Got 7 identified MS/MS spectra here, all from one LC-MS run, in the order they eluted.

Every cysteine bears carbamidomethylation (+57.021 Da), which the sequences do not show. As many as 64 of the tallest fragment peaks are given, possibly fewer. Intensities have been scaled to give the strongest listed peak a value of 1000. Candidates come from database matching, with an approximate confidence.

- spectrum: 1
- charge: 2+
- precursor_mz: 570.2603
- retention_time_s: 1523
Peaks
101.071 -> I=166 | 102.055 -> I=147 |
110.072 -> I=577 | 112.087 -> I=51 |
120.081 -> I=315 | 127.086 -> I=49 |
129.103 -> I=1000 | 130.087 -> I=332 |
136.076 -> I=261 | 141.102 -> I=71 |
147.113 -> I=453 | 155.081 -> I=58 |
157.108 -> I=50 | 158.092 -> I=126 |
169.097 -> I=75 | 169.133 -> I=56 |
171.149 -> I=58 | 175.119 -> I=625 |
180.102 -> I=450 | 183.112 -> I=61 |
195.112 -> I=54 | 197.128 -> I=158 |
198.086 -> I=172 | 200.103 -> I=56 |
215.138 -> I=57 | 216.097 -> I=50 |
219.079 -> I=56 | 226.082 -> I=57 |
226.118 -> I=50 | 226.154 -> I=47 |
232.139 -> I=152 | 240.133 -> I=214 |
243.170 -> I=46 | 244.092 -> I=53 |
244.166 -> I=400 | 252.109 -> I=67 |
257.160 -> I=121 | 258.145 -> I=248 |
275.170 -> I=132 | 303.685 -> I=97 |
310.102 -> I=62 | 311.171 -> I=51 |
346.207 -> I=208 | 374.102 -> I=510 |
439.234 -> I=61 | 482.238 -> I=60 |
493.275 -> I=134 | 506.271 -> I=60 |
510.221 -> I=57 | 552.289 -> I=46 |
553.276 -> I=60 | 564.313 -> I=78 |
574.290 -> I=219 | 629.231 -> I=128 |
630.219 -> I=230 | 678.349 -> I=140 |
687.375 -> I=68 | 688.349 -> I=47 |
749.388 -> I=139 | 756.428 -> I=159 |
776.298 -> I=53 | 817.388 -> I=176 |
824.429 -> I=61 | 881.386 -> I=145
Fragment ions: 147.113 is y1 +K, 275.170 is y2 +Q, 346.207 is y3 +A, 493.275 is y4 +F, 564.313 is y5 +A, 678.349 is y6 +N, 749.388 is y7 +A, 244.092 is b2 +QD, 129.103 is y1-18, 130.087 is y1-17, 257.160 is y2-18, 258.145 is y2-17, 226.082 is b2-18, 374.102 is b3-17, 629.231 is b6-18, 630.219 is b6-17, 776.298 is b7-18, 101.071 is a1, 216.097 is a2, 120.081 is F immonium
Putative IDs:
- QDM[Oxidation]ANAFAQK (99%)
Calculated mass: 1138.5077 Da

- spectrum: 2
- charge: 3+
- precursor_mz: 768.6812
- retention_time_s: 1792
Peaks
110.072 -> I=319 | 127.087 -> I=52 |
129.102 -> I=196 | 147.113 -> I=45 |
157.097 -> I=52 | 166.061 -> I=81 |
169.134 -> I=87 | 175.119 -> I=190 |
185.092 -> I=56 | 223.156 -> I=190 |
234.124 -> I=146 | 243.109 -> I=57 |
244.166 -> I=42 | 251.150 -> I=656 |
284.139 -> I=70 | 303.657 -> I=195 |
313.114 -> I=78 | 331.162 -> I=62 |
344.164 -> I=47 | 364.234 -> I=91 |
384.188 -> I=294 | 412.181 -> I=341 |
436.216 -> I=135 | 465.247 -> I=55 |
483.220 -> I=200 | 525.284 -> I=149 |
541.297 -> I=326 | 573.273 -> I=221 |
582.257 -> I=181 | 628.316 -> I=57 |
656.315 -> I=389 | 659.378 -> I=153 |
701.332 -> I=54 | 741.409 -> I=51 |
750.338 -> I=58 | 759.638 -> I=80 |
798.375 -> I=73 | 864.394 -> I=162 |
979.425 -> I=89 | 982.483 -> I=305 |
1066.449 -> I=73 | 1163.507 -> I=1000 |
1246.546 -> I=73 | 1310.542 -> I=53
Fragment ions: 175.119 is y1 +R, 436.216 is y4 +SSS, 573.273 is y5 +H, 701.332 is y6 +Q, 864.394 is y7 +Y, 979.425 is y8 +D, 1066.449 is y9 +S, 1163.507 is y10 +P, 582.257 is y10^2, 1310.542 is y11 +M[Oxidation], 798.375 is b10, 1246.546 is y11-64, 465.247 is b6-18, 243.109 is internal GAN, 344.164 is internal PVM[Oxidation], 110.072 is H immonium
Putative IDs:
- LGPSGANSGGPVM[Oxidation]PSDYQHSSSR (90%)
Calculated mass: 2303.0237 Da

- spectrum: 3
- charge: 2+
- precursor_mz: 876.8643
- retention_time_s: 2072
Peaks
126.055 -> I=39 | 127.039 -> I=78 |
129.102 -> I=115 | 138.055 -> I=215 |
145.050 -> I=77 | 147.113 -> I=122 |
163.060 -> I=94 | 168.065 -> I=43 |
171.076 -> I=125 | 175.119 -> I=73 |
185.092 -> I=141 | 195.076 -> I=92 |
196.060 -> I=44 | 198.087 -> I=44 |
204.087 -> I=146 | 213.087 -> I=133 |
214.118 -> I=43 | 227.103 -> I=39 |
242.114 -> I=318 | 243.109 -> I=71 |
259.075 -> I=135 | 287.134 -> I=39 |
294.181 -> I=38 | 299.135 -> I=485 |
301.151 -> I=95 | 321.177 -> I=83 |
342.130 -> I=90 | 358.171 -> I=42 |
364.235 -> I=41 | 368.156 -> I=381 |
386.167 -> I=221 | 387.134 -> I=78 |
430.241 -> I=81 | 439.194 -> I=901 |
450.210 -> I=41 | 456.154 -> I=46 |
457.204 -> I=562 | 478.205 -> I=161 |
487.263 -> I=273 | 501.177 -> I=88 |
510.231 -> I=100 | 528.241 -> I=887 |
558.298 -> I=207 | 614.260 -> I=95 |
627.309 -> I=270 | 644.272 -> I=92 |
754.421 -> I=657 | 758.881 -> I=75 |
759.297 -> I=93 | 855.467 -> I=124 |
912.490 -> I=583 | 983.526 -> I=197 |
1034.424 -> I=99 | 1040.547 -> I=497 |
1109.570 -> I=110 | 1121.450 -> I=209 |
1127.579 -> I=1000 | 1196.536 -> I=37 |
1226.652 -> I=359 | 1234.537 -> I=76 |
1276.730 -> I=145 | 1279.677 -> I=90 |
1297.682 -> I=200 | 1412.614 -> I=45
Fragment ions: 147.113 is y1 +K, 321.177 is y3 +SS, 644.272 is y5 +CY, 759.297 is y6 +D, 1034.424 is y8 +FQ, 1121.450 is y9 +S, 1234.537 is y10 +L, 129.102 is y1-18, 213.087 is b2-64, 259.075 is b2-18, 387.134 is b3-18, 501.177 is b4-18, 614.260 is b5-18
Putative IDs:
- EM[Oxidation]QNLSFQDCYSSK (90%)
Calculated mass: 1751.7131 Da

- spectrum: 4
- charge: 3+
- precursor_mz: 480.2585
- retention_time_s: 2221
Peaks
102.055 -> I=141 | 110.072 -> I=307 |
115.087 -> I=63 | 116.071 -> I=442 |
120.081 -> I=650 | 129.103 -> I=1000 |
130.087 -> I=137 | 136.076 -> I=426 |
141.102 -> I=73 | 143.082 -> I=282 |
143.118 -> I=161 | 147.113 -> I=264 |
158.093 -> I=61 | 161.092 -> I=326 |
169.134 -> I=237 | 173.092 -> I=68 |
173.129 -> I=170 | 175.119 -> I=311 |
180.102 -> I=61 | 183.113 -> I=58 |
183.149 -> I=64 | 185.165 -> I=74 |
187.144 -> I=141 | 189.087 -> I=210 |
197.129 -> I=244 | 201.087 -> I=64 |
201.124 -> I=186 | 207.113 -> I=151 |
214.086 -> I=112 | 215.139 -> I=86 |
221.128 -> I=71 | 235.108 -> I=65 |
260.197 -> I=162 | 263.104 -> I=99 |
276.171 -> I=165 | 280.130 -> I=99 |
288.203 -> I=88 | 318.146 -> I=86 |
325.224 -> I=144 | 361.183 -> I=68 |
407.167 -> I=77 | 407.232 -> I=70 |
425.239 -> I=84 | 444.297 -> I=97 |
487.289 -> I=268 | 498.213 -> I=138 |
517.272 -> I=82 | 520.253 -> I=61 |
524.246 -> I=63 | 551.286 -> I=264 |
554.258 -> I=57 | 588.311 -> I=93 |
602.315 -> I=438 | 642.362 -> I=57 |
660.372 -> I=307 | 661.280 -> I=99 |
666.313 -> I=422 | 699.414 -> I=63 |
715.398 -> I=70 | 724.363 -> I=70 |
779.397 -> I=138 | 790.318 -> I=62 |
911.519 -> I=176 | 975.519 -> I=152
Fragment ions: 147.113 is y1 +K, 260.197 is y2 +L, 407.232 is y3 +M[Oxidation], 551.286 is y5 +GS, 666.313 is y6 +D, 779.397 is y7 +I, 975.519 is y9 +PV, 189.087 is b2 +ST, 660.372 is b6, 129.103 is y1-18, 130.087 is y1-17, 487.289 is y5-64, 602.315 is y6-64, 715.398 is y7-64, 911.519 is y9-64, 318.146 is b3-18, 642.362 is b6-18, 161.092 is a2, 325.224 is internal KPV, 425.239 is internal PVID, 120.081 is F immonium
Putative IDs:
- STFKPVIDGSM[Oxidation]LK (99%)
Calculated mass: 1437.7538 Da

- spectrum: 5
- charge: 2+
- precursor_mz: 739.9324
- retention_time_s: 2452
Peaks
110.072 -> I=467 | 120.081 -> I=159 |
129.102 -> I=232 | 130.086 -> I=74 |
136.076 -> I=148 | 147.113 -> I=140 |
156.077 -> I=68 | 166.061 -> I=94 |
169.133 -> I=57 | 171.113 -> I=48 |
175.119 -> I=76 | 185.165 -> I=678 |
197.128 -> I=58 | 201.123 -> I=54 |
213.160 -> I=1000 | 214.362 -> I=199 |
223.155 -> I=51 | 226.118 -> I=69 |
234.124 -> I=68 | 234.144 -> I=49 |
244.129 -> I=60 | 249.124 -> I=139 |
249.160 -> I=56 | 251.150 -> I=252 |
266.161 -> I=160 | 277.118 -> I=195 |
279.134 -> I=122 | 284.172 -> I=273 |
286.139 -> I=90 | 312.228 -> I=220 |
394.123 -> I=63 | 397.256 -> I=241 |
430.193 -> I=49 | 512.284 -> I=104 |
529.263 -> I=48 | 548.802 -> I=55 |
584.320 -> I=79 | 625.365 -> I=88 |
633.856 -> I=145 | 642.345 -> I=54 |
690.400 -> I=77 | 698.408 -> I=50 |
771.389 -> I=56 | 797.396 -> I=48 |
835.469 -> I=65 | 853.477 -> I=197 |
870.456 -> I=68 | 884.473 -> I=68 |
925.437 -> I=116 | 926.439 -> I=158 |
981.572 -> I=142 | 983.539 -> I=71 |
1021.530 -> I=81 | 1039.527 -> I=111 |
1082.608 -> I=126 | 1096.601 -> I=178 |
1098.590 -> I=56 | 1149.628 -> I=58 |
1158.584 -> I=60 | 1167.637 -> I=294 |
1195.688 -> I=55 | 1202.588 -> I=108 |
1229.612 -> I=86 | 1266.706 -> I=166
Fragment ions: 147.113 is y1 +K, 284.172 is y2 +H, 397.256 is y3 +L, 512.284 is y4 +D, 625.365 is y5 +L, 853.477 is y7 +DL, 981.572 is y8 +K, 1096.601 is y9 +D, 548.802 is y9^2, 1167.637 is y10 +A, 584.320 is y10^2, 1266.706 is y11 +V, 633.856 is y11^2, 690.400 is y12^2 +L, 213.160 is b2 +VL, 312.228 is b3 +V, 1082.608 is b10, 1195.688 is b11 +L, 129.102 is y1-18, 130.086 is y1-17, 266.161 is y2-18, 835.469 is y7-18, 1149.628 is y10-18, 185.165 is a2, 171.113 is internal VA, 223.155 is internal LH-28, 244.129 is internal DK, 251.150 is internal LH, 286.139 is internal VAD, 430.193 is internal ADKD, 110.072 is H immonium
Putative IDs:
- VLVADKDLLDLHK (99%)
Calculated mass: 1477.8504 Da

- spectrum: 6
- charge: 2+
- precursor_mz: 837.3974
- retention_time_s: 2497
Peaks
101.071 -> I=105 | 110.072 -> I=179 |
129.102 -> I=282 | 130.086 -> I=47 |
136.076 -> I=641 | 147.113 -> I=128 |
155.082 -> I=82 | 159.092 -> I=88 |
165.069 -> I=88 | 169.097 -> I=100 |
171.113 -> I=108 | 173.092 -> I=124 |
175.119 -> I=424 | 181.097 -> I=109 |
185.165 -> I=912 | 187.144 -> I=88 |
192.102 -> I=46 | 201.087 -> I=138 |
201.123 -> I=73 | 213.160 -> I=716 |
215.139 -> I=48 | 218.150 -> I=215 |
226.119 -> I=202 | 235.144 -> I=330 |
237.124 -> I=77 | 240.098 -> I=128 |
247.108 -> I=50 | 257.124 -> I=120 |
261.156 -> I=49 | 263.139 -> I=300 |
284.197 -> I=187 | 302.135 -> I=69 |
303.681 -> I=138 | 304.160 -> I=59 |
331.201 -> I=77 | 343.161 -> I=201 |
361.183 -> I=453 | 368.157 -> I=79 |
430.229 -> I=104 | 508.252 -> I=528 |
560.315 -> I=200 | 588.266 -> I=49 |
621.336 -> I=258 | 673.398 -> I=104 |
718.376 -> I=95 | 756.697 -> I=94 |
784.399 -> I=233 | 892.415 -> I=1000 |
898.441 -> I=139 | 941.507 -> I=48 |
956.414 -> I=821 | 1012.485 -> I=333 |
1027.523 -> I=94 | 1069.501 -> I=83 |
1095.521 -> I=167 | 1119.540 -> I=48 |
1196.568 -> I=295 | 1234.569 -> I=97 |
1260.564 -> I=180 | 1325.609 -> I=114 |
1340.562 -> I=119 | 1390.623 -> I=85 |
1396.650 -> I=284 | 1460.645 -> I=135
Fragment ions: 175.119 is y1 +R, 304.160 is y2 +E, 361.183 is y3 +G, 508.252 is y4 +F, 621.336 is y5 +L, 784.399 is y6 +Y, 898.441 is y7 +N, 1012.485 is y8 +N, 1260.564 is y10 +TM[Oxidation], 1460.645 is y12 +AE, 213.160 is b2 +IV, 284.197 is b3 +A, 1095.521 is y9-64, 1196.568 is y10-64, 1325.609 is y11-64, 1396.650 is y12-64, 185.165 is a2, 171.113 is internal VA, 173.092 is internal AE-28, 201.087 is internal AE, 302.135 is internal AET, 136.076 is Y immonium
Putative IDs:
- IVAETM[Oxidation]NNYLFGER isolated at M+1 (90%)
Calculated mass: 1671.7927 Da

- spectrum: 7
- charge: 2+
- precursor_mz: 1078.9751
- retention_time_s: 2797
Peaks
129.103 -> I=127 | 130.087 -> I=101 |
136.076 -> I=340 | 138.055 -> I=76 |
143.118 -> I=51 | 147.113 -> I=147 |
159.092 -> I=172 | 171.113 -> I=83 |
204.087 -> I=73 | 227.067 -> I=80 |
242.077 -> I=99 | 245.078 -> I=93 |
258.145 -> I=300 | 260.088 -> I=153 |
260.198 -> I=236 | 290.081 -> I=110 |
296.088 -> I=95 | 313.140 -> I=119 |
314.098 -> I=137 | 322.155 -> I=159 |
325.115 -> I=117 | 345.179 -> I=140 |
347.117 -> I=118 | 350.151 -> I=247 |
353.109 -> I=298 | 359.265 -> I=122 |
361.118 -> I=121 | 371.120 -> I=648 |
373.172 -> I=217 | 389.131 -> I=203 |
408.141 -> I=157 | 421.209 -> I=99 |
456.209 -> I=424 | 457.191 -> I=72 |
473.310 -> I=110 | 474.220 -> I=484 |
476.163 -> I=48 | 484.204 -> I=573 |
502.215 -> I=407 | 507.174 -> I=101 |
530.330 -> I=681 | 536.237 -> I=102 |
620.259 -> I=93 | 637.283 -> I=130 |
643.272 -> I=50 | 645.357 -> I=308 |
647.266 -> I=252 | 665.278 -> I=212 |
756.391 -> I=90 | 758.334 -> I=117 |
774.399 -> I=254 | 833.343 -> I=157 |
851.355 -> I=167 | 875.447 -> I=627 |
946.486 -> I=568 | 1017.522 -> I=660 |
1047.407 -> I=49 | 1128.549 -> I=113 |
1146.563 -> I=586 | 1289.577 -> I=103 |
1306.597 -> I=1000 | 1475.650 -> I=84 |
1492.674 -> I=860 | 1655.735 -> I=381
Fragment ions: 147.113 is y1 +K, 260.198 is y2 +L, 359.265 is y3 +V, 473.310 is y4 +N, 530.330 is y5 +G, 645.357 is y6 +D, 774.399 is y7 +E, 875.447 is y8 +T, 946.486 is y9 +A, 1017.522 is y10 +A, 1146.563 is y11 +E, 1306.597 is y12 +C, 1492.674 is y13 +W, 1655.735 is y14 +Y, 245.078 is b2 +ED, 389.131 is b4 +SG, 502.215 is b5 +L, 665.278 is b6 +Y, 851.355 is b7 +W, 129.103 is y1-18, 130.087 is y1-17, 756.391 is y7-18, 1128.549 is y11-18, 1289.577 is y12-17, 1475.650 is y13-17, 227.067 is b2-18, 314.098 is b3-18, 371.120 is b4-18, 484.204 is b5-18, 647.266 is b6-18, 833.343 is b7-18, 474.220 is a5, 637.283 is a6, 143.118 is internal GL-28, 171.113 is internal GL, 242.077 is internal DSG-18, 258.145 is internal SGL, 260.088 is internal DSG, 290.081 is internal CE, 322.155 is internal YW-28, 347.117 is internal WC, 350.151 is internal YW, 361.118 is internal CEA, 373.172 is internal DSGL, 421.209 is internal SGLY, 476.163 is internal WCE, 136.076 is Y immonium, 159.092 is W immonium
Putative IDs:
- EDSGLYWCEAATEDGNVLK (99%)
Calculated mass: 2155.9368 Da

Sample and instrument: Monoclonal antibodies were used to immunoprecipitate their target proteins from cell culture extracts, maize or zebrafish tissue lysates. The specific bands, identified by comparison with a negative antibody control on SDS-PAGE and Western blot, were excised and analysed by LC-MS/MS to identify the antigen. Recorded for this sample: material: SDS-PAGE gel band of immunoprecipitate; treatment: immunoprecipitation with monoclonal antibody; extract: antibody pull-down, in-gel digest. The protease here was trypsin. Fragmentation used: HCD.